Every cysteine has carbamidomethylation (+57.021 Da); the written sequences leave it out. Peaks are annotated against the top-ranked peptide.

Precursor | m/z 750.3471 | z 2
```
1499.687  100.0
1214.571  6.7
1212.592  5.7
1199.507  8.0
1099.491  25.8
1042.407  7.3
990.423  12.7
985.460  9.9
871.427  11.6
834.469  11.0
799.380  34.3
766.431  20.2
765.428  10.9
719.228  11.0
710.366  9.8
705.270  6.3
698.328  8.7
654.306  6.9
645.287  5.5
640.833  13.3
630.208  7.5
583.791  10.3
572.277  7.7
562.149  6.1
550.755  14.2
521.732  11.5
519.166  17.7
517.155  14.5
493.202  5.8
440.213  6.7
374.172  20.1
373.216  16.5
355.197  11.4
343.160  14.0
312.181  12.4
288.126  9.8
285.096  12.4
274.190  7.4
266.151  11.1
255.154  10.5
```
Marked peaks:
prec: 1499.69
y7: 799.38
y11: 1099.49
internal-DLGG: 343.16
b11: 990.42
y10 2+: 521.73
y9: 985.46
y6: 698.33
b5-H2O: 440.21
y12: 1212.59
Best hit: TADLGGN(+0.98)ATTSDFTK (good, 95%)
Mods: deamidation on N7; Calculated monoisotopic mass: 1498.6787 Da; Residues whose order the peaks leave open: T1-D3, N7-A8, T10-S11, D12-K15

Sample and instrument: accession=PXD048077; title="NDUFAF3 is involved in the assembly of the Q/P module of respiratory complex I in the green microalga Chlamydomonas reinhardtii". Biological source: Chlamydomonas reinhardtii. Sample conditions: material: purified mitochondria; extract: immunoprecipitation eluate. Enzymatic digestion was performed using trypsin. Mass spectrometer used: Q Exactive.